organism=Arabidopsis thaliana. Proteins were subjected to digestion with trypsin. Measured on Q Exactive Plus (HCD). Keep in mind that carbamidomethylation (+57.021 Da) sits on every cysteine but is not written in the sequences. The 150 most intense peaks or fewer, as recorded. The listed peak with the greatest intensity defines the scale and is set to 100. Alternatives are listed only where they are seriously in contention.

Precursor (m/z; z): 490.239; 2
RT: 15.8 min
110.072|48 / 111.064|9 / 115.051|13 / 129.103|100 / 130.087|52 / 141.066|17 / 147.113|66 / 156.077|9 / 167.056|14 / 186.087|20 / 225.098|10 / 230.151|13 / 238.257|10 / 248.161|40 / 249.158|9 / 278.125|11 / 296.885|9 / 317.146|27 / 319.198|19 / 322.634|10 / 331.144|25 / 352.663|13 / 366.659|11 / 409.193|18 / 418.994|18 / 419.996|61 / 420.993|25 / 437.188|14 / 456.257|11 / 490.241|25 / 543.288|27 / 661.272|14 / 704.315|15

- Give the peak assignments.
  [(147.113, "y_1 +K"), (248.161, "y_2 +T"), (319.198, "y_3 +A"), (456.257, "y_4 +H"), (543.288, "y_5 +S"), (115.051, "b_2 +GG"), (186.087, "b_3 +A"), (437.188, "b_5 +NH"), (661.272, "b_7 +SH"), (331.144, "b_7^2"), (366.659, "b_8^2 +A"), (129.103, "y_1-18"), (130.087, "y_1-17"), (230.151, "y_2-18"), (322.634, "b_7-17^2"), (409.193, "a_5"), (490.241, "p^2"), (225.098, "internal-HS"), (110.072, "imm H")]

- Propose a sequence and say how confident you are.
  GGANHSHATK
Match confidence: very high

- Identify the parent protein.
  Catalase-3 (CAT3, Q42547), residues 244 to 253; the same sequence is also encoded elsewhere (other genes: 5).